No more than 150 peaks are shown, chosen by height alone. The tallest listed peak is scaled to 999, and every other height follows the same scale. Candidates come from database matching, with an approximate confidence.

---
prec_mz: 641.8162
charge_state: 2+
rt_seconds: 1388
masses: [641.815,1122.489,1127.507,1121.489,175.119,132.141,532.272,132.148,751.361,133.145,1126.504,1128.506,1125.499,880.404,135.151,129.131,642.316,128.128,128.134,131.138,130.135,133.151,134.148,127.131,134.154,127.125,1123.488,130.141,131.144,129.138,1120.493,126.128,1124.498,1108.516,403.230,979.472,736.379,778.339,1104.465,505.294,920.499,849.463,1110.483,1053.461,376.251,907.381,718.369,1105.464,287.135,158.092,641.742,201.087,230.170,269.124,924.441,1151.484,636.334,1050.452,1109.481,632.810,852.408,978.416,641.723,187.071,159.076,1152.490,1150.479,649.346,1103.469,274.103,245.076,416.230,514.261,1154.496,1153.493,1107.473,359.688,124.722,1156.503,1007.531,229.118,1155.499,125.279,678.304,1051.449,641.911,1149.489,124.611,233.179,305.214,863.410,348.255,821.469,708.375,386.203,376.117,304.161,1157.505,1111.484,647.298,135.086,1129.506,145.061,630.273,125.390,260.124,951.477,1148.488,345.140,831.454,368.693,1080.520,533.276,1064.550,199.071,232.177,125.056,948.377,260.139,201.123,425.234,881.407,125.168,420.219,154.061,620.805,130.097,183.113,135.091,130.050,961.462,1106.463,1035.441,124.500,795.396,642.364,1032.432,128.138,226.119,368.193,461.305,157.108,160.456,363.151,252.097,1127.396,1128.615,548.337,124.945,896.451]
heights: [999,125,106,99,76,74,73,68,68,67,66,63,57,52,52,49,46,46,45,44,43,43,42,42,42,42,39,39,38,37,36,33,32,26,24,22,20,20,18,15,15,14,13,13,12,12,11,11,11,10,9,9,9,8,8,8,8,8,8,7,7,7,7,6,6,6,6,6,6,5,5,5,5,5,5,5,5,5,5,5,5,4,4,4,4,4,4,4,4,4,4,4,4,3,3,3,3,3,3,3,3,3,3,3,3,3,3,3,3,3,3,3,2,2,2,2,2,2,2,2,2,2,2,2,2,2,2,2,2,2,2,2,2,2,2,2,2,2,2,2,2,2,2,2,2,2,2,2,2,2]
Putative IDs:
- (+304.21)-AEMDEVER (0.99)
Mods: a TMTpro tag on the N-terminus
Elemental formula: C46[13C]7H88N12[15N]2O20S
Backbone bonds with an ion: 7 of 7
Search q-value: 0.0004
Ion assignments: 126.13: reporter ion; 127.13: reporter ion; 127.13: reporter ion; 128.13: reporter ion; 128.13: reporter ion; 128.14: reporter ion; 129.13: reporter ion; 129.14: reporter ion; 130.14: reporter ion; 130.14: reporter ion; 131.14: reporter ion; 131.14: reporter ion; 132.14: reporter ion; 132.15: reporter ion; 133.15: reporter ion; 133.15: reporter ion; 134.15: reporter ion; 134.15: reporter ion; 135.15: reporter ion; 157.11: y1-H2O; 158.09: y1-NH3; 175.12: y1; 287.14: y2-NH3; 304.16: y2; 305.21: whole tag; 348.26: a1; 376.12: int. EMD; 376.25: b1; 386.20: y3-NH3; 403.23: y3; 505.29: b2; 514.26: y4-H2O; 532.27: y4; 533.28: y4 isotope; 630.27: y5-NH3; 632.81: prec-H2O++; 636.33: b3; 641.82: prec++; 642.32: prec++ isotope; 647.30: y5; 751.36: b4; 778.34: y6; 852.41: a5; 880.40: b5; 881.41: b5 isotope; 907.38: y7; 951.48: a6; 961.46: b6-H2O; 979.47: b6; 1080.52: a7; 1108.52: b7

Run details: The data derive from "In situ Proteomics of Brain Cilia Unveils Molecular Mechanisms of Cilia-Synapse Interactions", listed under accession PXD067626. The specimen is from Mus musculus. Proximity biotinylation with an Arl13b-TurboID knock-in mouse was used to map the proteome of primary cilia in brain and compare it with kidney cilia. Streptavidin-enriched biotinylated proteins from TurboID and control tissues were quantified by multiplexed TMTpro proteomics after high-pH fractionation. Protein digestion was performed with trypsin. How were the ions fragmented? By HCD.